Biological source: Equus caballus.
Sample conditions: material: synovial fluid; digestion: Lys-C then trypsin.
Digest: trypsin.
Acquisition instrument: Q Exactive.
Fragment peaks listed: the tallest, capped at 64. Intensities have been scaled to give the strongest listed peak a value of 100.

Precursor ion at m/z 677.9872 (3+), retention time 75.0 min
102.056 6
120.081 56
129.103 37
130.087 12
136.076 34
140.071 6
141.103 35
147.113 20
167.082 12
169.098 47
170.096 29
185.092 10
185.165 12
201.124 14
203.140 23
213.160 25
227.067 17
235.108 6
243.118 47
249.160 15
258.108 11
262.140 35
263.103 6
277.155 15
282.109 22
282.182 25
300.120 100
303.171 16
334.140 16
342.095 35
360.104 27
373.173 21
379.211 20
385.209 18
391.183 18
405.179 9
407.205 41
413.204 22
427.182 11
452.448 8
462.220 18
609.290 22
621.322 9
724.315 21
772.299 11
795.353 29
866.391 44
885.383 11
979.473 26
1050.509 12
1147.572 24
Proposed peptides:
- EDDLPSDLPALAADFAEDK: almost certain
Calculated monoisotopic mass: 2030.9320 Da
Mass error: +3.8 ppm
Matched intensity: 61%
Source protein: Albumin (ALB, P35747)
Location: 318-336
Organism: Equus caballus
Residues the ladder does not order: E1-D3, L4-D7
Peaks accounted for: {"int(PSD)": 300.120, "imm. F": 120.081, "y8": 866.391, "y1-H2O": 129.103, "y2": 262.140, "b3-H2O": 342.095, "y7": 795.353, "b3": 360.104, "y9": 979.473, "int(LPA)": 282.182, "y11": 1147.572, "int(DLPS)": 413.204, "int(PSD-H2O)": 282.109, "y5": 609.290, "y6": 724.315, "y3-H2O": 373.173, "y1": 147.113, "y3": 391.183, "y4": 462.220, "b2-H2O": 227.067, "int(ADF)": 334.140, "y1-NH3": 130.087, "y10": 1050.509, "int(AAD)": 258.108, "b7": 772.299, "b8": 885.383, "int(AADF)": 405.179, "a1": 102.056}